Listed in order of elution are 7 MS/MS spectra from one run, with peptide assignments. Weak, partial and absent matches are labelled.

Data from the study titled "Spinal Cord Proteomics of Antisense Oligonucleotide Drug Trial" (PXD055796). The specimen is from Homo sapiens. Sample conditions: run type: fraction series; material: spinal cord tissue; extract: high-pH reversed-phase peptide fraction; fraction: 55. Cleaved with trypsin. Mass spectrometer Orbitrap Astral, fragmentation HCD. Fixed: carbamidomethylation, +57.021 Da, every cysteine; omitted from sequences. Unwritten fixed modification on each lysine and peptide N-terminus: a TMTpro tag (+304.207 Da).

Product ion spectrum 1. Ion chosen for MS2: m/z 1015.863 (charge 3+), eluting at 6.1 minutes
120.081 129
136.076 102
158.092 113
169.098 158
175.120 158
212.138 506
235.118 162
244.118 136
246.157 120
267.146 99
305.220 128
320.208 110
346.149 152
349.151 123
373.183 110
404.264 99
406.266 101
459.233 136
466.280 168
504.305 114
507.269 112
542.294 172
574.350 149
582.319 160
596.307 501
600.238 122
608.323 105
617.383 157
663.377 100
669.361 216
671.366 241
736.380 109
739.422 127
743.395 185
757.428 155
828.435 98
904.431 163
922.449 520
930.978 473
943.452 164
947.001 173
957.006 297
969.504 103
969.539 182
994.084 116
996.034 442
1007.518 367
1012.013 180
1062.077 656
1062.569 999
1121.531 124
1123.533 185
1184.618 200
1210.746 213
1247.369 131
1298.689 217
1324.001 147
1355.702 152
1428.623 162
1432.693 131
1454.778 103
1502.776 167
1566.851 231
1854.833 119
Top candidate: DSTGAADPPQPHIVGIQSPDQQAALAR selected as M+1 (0.90)
From protein: Evolutionarily conserved signaling intermediate in Toll pathway, mitochondrial (ECSIT, Q9BQ95); Species: Homo sapiens
Peaks accounted for:
120.081 129 unassigned
136.076 102 unassigned
158.092 113 y(1)-NH3
169.098 158 unassigned
175.120 158 y(1)
212.138 506 unassigned
235.118 162 unassigned
244.118 136 unassigned
246.157 120 y(2)
267.146 99 unassigned
305.220 128 unassigned
320.208 110 unassigned
346.149 152 unassigned
349.151 123 unassigned
373.183 110 unassigned
404.264 99 unassigned
406.266 101 unassigned
459.233 136 unassigned
466.280 168 unassigned
504.305 114 unassigned
507.269 112 b(2)
542.294 172 unassigned
574.350 149 unassigned
582.319 160 unassigned
596.307 501 unassigned
600.238 122 unassigned
608.323 105 b(3)
617.383 157 int PHIVGI
663.377 100 unassigned
669.361 216 unassigned
671.366 241 unassigned
736.380 109 b(5)
739.422 127 unassigned
743.395 185 unassigned
757.428 155 y(7)
828.435 98 unassigned
904.431 163 b(7)-H2O
922.449 520 b(7)
930.978 473 b(16) 2+
943.452 164 unassigned
947.001 173 unassigned
957.006 297 unassigned
969.504 103 y(9)
969.539 182 unassigned
994.084 116 unassigned
996.034 442 unassigned
1007.518 367 unassigned
1012.013 180 unassigned
1062.077 656 y(20) 2+
1062.569 999 y(20) 2+ M+1
1121.531 124 unassigned
1123.533 185 unassigned
1184.618 200 y(11)
1210.746 213 unassigned
1247.369 131 unassigned
1298.689 217 unassigned
1324.001 147 unassigned
1355.702 152 unassigned
1428.623 162 unassigned
1432.693 131 unassigned
1454.778 103 unassigned
1502.776 167 unassigned
1566.851 231 y(15)
1854.833 119 unassigned

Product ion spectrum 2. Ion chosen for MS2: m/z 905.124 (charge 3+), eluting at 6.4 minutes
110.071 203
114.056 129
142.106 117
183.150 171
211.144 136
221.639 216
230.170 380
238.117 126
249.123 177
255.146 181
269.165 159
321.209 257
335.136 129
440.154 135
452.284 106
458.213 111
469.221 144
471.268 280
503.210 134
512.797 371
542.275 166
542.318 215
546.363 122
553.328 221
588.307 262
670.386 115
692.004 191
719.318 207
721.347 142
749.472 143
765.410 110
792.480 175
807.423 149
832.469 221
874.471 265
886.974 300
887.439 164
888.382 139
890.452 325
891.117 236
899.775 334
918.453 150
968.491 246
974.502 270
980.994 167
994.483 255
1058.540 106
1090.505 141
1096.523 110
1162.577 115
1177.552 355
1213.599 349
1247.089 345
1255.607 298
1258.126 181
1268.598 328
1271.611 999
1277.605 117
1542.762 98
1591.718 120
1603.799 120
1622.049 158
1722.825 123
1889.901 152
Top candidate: FEEPAPLSYDSRPRYEQ(+0.98)APR (0.40); or FEEPAPLSYDSRPRYEQAPR selected as M+1 (0.15); or another sequence or form (0.45)
Peaks accounted for (best match):
110.071 203 unassigned
114.056 129 unassigned
142.106 117 unassigned
183.150 171 unassigned
211.144 136 unassigned
221.639 216 unassigned
230.170 380 unassigned
238.117 126 unassigned
249.123 177 unassigned
255.146 181 y(2)-NH3
269.165 159 unassigned
321.209 257 unassigned
335.136 129 unassigned
440.154 135 unassigned
452.284 106 b(1)
458.213 111 unassigned
469.221 144 unassigned
471.268 280 unassigned
503.210 134 unassigned
512.797 371 unassigned
542.275 166 unassigned
542.318 215 unassigned
546.363 122 unassigned
553.328 221 a(2)
588.307 262 unassigned
670.386 115 unassigned
692.004 191 unassigned
719.318 207 unassigned
721.347 142 unassigned
749.472 143 unassigned
765.410 110 unassigned
792.480 175 unassigned
807.423 149 b(4)
832.469 221 unassigned
874.471 265 unassigned
886.974 300 unassigned
887.439 164 unassigned
888.382 139 unassigned
890.452 325 unassigned
891.117 236 unassigned
899.775 334 unassigned
918.453 150 y(15) 2+
968.491 246 unassigned
974.502 270 unassigned
980.994 167 unassigned
994.483 255 unassigned
1058.540 106 unassigned
1090.505 141 unassigned
1096.523 110 unassigned
1162.577 115 unassigned
1177.552 355 b(17)-NH3 2+
1213.599 349 unassigned
1247.089 345 unassigned
1255.607 298 unassigned
1258.126 181 unassigned
1268.598 328 unassigned
1271.611 999 unassigned
1277.605 117 unassigned
1542.762 98 unassigned
1591.718 120 unassigned
1603.799 120 unassigned
1622.049 158 unassigned
1722.825 123 unassigned
1889.901 152 y(16)-NH3

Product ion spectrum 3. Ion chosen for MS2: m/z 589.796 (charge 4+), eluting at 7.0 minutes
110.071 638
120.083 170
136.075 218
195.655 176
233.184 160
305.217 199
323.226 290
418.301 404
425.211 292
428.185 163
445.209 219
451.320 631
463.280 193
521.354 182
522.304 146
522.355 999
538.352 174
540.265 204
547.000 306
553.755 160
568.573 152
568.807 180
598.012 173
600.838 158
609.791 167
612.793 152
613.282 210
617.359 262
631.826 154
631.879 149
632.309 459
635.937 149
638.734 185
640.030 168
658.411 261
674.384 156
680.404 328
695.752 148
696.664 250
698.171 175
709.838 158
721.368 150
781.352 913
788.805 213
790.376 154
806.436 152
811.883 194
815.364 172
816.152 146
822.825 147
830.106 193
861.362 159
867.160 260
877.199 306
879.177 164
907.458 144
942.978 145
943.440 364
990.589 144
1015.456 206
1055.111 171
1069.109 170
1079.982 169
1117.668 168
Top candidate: IECVSAETTEDCIAK, carrying a sodium ion in place of a proton (+21.982 Da) at an undetermined site (0.40); or another sequence or form (0.60)
Peaks accounted for:
110.071 638 unassigned
120.083 170 unassigned
136.075 218 unassigned
195.655 176 unassigned
233.184 160 unassigned
305.217 199 unassigned
323.226 290 unassigned
418.301 404 b(1)
425.211 292 unassigned
428.185 163 unassigned
445.209 219 unassigned
451.320 631 y(1)
463.280 193 unassigned
521.354 182 unassigned
522.304 146 unassigned
522.355 999 y(2)
538.352 174 unassigned
540.265 204 unassigned
547.000 306 unassigned
553.755 160 unassigned
568.573 152 unassigned
568.807 180 unassigned
598.012 173 unassigned
600.838 158 unassigned
609.791 167 unassigned
612.793 152 unassigned
613.282 210 unassigned
617.359 262 unassigned
631.826 154 unassigned
631.879 149 unassigned
632.309 459 y(8) 2+
635.937 149 unassigned
638.734 185 unassigned
640.030 168 unassigned
658.411 261 unassigned
674.384 156 unassigned
680.404 328 unassigned
695.752 148 unassigned
696.664 250 unassigned
698.171 175 unassigned
709.838 158 unassigned
721.368 150 unassigned
781.352 913 unassigned
788.805 213 unassigned
790.376 154 unassigned
806.436 152 b(4)
811.883 194 unassigned
815.364 172 unassigned
816.152 146 unassigned
822.825 147 unassigned
830.106 193 unassigned
861.362 159 unassigned
867.160 260 unassigned
877.199 306 unassigned
879.177 164 unassigned
907.458 144 unassigned
942.978 145 unassigned
943.440 364 unassigned
990.589 144 unassigned
1015.456 206 unassigned
1055.111 171 unassigned
1069.109 170 unassigned
1079.982 169 unassigned
1117.668 168 unassigned

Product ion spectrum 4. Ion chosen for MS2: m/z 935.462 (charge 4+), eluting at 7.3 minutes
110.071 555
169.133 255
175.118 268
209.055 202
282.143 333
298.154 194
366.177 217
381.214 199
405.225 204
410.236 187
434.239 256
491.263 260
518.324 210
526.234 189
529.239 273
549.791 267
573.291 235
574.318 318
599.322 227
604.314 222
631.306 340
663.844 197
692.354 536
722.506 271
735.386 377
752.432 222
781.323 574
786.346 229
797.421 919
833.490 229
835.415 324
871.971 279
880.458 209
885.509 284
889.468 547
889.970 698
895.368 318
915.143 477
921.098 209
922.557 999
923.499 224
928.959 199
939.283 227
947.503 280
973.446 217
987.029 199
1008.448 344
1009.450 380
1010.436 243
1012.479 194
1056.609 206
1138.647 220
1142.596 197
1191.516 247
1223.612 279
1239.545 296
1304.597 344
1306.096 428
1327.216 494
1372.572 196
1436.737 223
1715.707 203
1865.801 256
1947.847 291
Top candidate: VTPTEEHVEGPLPSPVTN(+0.98)GTSPAQLNGGSACSSR (0.65); or VTPTEEHVEGPLPSPVTNGTSPAQLNGGSACSSR selected as M+1 (0.25)
From protein: Na(+)/H(+) exchange regulatory cofactor NHE-RF2 (NHERF2, Q15599); Species: Homo sapiens
Peaks accounted for (best match):
110.071 555 immonium H
169.133 255 unassigned
175.118 268 y(1)
209.055 202 unassigned
282.143 333 int PSP
298.154 194 unassigned
366.177 217 int EHV
381.214 199 int PSPV
405.225 204 unassigned
410.236 187 int PAQL
434.239 256 unassigned
491.263 260 unassigned
518.324 210 unassigned
526.234 189 unassigned
529.239 273 unassigned
549.791 267 b(7) 2+
573.291 235 unassigned
574.318 318 unassigned
599.322 227 b(8) 2+
604.314 222 unassigned
631.306 340 unassigned
663.844 197 b(9) 2+
692.354 536 b(10) 2+
722.506 271 unassigned
735.386 377 unassigned
752.432 222 unassigned
781.323 574 y(8)
786.346 229 unassigned
797.421 919 b(12) 2+
833.490 229 unassigned
835.415 324 unassigned
871.971 279 unassigned
880.458 209 b(14)-H2O 2+
885.509 284 unassigned
889.468 547 b(14) 2+
889.970 698 b(14) 2+ M+1
895.368 318 y(9)
915.143 477 unassigned
921.098 209 unassigned
922.557 999 unassigned
923.499 224 unassigned
928.959 199 unassigned
939.283 227 unassigned
947.503 280 unassigned
973.446 217 unassigned
987.029 199 unassigned
1008.448 344 y(10)
1009.450 380 y(10) M+1
1010.436 243 unassigned
1012.479 194 unassigned
1056.609 206 unassigned
1138.647 220 unassigned
1142.596 197 unassigned
1191.516 247 unassigned
1223.612 279 unassigned
1239.545 296 unassigned
1304.597 344 y(13)
1306.096 428 unassigned
1327.216 494 unassigned
1372.572 196 unassigned
1436.737 223 unassigned
1715.707 203 unassigned
1865.801 256 unassigned
1947.847 291 unassigned

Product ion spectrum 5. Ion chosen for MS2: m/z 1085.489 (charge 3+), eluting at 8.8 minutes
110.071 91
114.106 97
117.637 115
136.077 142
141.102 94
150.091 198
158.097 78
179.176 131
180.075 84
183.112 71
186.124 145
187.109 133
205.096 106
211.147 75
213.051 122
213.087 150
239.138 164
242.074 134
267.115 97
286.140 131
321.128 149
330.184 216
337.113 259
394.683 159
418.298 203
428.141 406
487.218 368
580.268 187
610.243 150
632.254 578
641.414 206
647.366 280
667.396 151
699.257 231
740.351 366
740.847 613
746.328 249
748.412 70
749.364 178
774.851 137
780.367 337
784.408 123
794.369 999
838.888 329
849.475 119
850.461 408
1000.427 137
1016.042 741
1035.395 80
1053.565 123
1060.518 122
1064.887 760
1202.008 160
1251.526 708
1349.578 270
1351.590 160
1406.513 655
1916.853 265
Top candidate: INDTTNDNM(+15.99)SYSVEVSYMEIYCER selected as M+1 (0.60); or another sequence or form (0.40)
Peaks accounted for:
110.071 91 unassigned
114.106 97 unassigned
117.637 115 unassigned
136.077 142 immonium Y
141.102 94 unassigned
150.091 198 unassigned
158.097 78 unassigned
179.176 131 unassigned
180.075 84 unassigned
183.112 71 unassigned
186.124 145 unassigned
187.109 133 unassigned
205.096 106 unassigned
211.147 75 unassigned
213.051 122 unassigned
213.087 150 unassigned
239.138 164 unassigned
242.074 134 unassigned
267.115 97 unassigned
286.140 131 unassigned
321.128 149 unassigned
330.184 216 unassigned
337.113 259 unassigned
394.683 159 unassigned
418.298 203 b(1)
428.141 406 unassigned
487.218 368 unassigned
580.268 187 unassigned
610.243 150 unassigned
632.254 578 unassigned
641.414 206 unassigned
647.366 280 b(3)
667.396 151 unassigned
699.257 231 unassigned
740.351 366 y(5)
740.847 613 unassigned
746.328 249 unassigned
748.412 70 b(4)
749.364 178 unassigned
774.851 137 unassigned
780.367 337 unassigned
784.408 123 unassigned
794.369 999 unassigned
838.888 329 unassigned
849.475 119 b(5)
850.461 408 unassigned
1000.427 137 y(7)
1016.042 741 unassigned
1035.395 80 unassigned
1053.565 123 unassigned
1060.518 122 b(7)-H2O
1064.887 760 unassigned
1202.008 160 unassigned
1251.526 708 unassigned
1349.578 270 y(10)
1351.590 160 unassigned
1406.513 655 unassigned
1916.853 265 unassigned

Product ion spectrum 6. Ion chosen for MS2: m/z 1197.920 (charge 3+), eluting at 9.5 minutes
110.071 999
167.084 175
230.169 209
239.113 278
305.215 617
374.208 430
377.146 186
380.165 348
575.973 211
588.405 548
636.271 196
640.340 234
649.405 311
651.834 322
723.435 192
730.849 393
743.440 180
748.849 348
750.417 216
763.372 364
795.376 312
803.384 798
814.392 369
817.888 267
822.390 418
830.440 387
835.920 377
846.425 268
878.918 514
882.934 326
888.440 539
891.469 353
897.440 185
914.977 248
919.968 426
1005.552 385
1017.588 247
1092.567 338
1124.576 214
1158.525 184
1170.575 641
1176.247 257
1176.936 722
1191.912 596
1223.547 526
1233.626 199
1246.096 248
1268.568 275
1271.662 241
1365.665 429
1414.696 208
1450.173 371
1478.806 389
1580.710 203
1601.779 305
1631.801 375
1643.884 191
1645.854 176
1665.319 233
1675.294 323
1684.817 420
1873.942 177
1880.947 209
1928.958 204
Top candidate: AVLASM(+15.99)DNENMHTPDIGGQGTTSEAIQDVIR selected as M+1 (0.55); or another sequence or form (0.45)
Peaks accounted for:
110.071 999 immonium H
167.084 175 unassigned
230.169 209 unassigned
239.113 278 unassigned
305.215 617 cleaved tag
374.208 430 unassigned
377.146 186 unassigned
380.165 348 unassigned
575.973 211 unassigned
588.405 548 b(3)
636.271 196 unassigned
640.340 234 unassigned
649.405 311 unassigned
651.834 322 unassigned
723.435 192 unassigned
730.849 393 unassigned
743.440 180 y(6)
748.849 348 unassigned
750.417 216 unassigned
763.372 364 unassigned
795.376 312 unassigned
803.384 798 unassigned
814.392 369 unassigned
817.888 267 unassigned
822.390 418 unassigned
830.440 387 unassigned
835.920 377 unassigned
846.425 268 unassigned
878.918 514 unassigned
882.934 326 unassigned
888.440 539 unassigned
891.469 353 unassigned
897.440 185 unassigned
914.977 248 unassigned
919.968 426 y(18)-H2O 2+
1005.552 385 unassigned
1017.588 247 unassigned
1092.567 338 unassigned
1124.576 214 unassigned
1158.525 184 unassigned
1170.575 641 y(22) 2+
1176.247 257 p-CH4SO 3+
1176.936 722 unassigned
1191.912 596 p-NH3 3+
1223.547 526 unassigned
1233.626 199 b(9)-H2O
1246.096 248 unassigned
1268.568 275 unassigned
1271.662 241 y(12)-H2O
1365.665 429 b(10)
1414.696 208 unassigned
1450.173 371 unassigned
1478.806 389 unassigned
1580.710 203 unassigned
1601.779 305 unassigned
1631.801 375 unassigned
1643.884 191 unassigned
1645.854 176 unassigned
1665.319 233 unassigned
1675.294 323 unassigned
1684.817 420 unassigned
1873.942 177 unassigned
1880.947 209 unassigned
1928.958 204 unassigned

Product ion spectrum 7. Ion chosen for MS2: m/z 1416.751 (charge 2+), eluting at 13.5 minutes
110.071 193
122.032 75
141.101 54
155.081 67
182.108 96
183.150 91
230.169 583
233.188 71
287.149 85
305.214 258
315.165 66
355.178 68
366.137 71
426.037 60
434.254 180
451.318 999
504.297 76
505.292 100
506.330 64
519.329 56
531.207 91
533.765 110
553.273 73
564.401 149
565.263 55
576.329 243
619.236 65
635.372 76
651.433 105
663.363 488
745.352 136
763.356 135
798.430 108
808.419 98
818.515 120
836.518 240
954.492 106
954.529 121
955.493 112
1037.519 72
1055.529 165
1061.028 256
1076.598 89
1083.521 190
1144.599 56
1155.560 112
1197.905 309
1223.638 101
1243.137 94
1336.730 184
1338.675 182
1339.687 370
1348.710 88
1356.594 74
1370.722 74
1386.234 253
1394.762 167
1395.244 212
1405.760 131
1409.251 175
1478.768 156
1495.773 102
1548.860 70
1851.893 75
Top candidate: EAASYQEALARLEEEGQSLK selected as M+2 (0.45); or EAASYQ(+0.98)EALARLEEEGQSLK selected as M+1 (0.45)
From protein: Glial fibrillary acidic protein (GFAP, P14136); Species: Homo sapiens
Peaks accounted for (best match):
110.071 193 unassigned
122.032 75 unassigned
141.101 54 unassigned
155.081 67 unassigned
182.108 96 unassigned
183.150 91 unassigned
230.169 583 unassigned
233.188 71 unassigned
287.149 85 unassigned
305.214 258 cleaved tag
315.165 66 unassigned
355.178 68 unassigned
366.137 71 unassigned
426.037 60 unassigned
434.254 180 b(1)
451.318 999 y(1)
504.297 76 unassigned
505.292 100 b(2)
506.330 64 unassigned
519.329 56 unassigned
531.207 91 unassigned
533.765 110 unassigned
553.273 73 unassigned
564.401 149 y(2)
565.263 55 unassigned
576.329 243 b(3)
619.236 65 unassigned
635.372 76 unassigned
651.433 105 y(3)
663.363 488 b(4)
745.352 136 unassigned
763.356 135 unassigned
798.430 108 unassigned
808.419 98 b(5)-H2O
818.515 120 unassigned
836.518 240 y(5)
954.492 106 b(6)
954.529 121 unassigned
955.493 112 b(6) M+1
1037.519 72 unassigned
1055.529 165 a(7)
1061.028 256 unassigned
1076.598 89 y(7)-H2O
1083.521 190 b(7)
1144.599 56 unassigned
1155.560 112 unassigned
1197.905 309 unassigned
1223.638 101 y(8)
1243.137 94 unassigned
1336.730 184 y(9)
1338.675 182 b(10)
1339.687 370 b(10) M+1
1348.710 88 unassigned
1356.594 74 unassigned
1370.722 74 unassigned
1386.234 253 unassigned
1394.762 167 unassigned
1395.244 212 unassigned
1405.760 131 unassigned
1409.251 175 unassigned
1478.768 156 unassigned
1495.773 102 unassigned
1548.860 70 unassigned
1851.893 75 unassigned